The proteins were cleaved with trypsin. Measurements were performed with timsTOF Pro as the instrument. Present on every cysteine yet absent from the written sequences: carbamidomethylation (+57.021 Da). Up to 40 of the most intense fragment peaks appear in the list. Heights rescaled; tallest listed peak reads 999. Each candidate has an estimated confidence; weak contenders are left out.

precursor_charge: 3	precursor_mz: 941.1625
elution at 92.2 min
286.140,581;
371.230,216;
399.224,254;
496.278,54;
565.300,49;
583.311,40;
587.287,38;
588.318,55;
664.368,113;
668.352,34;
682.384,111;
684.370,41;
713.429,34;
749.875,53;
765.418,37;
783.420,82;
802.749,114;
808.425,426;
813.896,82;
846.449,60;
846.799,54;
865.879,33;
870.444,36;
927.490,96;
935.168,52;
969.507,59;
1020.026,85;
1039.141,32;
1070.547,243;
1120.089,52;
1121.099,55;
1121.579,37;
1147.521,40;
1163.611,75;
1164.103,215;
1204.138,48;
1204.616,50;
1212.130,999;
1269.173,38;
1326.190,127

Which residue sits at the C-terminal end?
It is arginine (R).

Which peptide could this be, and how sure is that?
GLDLPSVTWILQYHPTSPIDYIHR
Estimated probability: 99%
Other candidates: none close

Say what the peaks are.
  1212.130 y(20)++
  286.140 b(3)+
  399.224 b(4)+
  1070.547 y(17)++
  371.230 a(4)+
  1326.190 y(22)++
  664.368 b(7)-H2O+
  682.384 b(7)+
  1020.026 y(16)++
  783.420 b(8)+
  813.896 y(13)++
  1163.611 y(19)++
  969.507 b(9)+
  588.318 y(4)+
  496.278 b(5)+
  749.875 y(12)++
  1120.089 y(18)++
  935.168 precursor-H2O+++
  565.300 b(6)-H2O+
  684.370 internal-PSVTWI
  583.311 b(6)+
  765.418 b(8)-H2O+
  870.444 y(14)++
  668.352 y(11)++

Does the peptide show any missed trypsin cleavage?
None.

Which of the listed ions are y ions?
y4, y11, y12, y13, y14, y16, y17, y18, y19, y20 and y22.

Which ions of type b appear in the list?
b3, b4, b5, b6, b7, b8 and b9.